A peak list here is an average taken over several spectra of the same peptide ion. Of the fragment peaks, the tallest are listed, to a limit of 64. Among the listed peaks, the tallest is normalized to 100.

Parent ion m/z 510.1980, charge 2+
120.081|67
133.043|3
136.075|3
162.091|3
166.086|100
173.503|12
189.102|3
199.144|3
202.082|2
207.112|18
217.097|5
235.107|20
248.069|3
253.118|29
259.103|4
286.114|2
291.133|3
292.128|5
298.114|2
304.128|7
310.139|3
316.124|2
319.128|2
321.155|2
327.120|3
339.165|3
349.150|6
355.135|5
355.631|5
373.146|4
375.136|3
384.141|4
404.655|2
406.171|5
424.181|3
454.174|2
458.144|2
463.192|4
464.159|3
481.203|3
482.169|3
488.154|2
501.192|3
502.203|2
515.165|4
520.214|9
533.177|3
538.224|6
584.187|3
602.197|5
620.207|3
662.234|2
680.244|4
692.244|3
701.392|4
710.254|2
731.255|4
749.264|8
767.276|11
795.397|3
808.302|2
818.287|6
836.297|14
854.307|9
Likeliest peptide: FSSC[Carbamidomethyl]GGGGGSF
Confidence: 99%
Modifications: carbamidomethylation on C4
Chemical formula: C42H58N12O16S
Monoisotopic mass: 1018.3814 Da
Backbone bonds with an ion: 7 of 10
Protein's organism: Homo sapiens
Residues whose order the peaks leave open: F1-S2, S3-C4
Marked peaks:
- imm F, 120.08
- imm C(cam), 133.04
- y1, 166.09
- GGS internal, 202.08
- a2, 207.11
- b2-18, 217.10
- b2, 235.11
- SC[Carbamidomethyl] internal, 248.07
- y2, 253.12
- GGGS internal, 259.10
- y3-18, 292.13
- b3-18, 304.13
- y3, 310.14
- y4-18, 349.15
- y5-18, 406.17
- y5, 424.18
- a4, 454.17
- y6-18, 463.19
- b4-18, 464.16
- y6, 481.20
- b4, 482.17
- precursor-18^2+, 501.19
- y7-18, 520.21
- y7, 538.22
- y8-18, 680.24
- b8-18, 692.24
- b8, 710.25
- b9-18, 749.26
- b9, 767.28
- b10-18, 836.30
- b10, 854.31

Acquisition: Source organism: Homo sapiens. The data were collected using HCD fragmentation.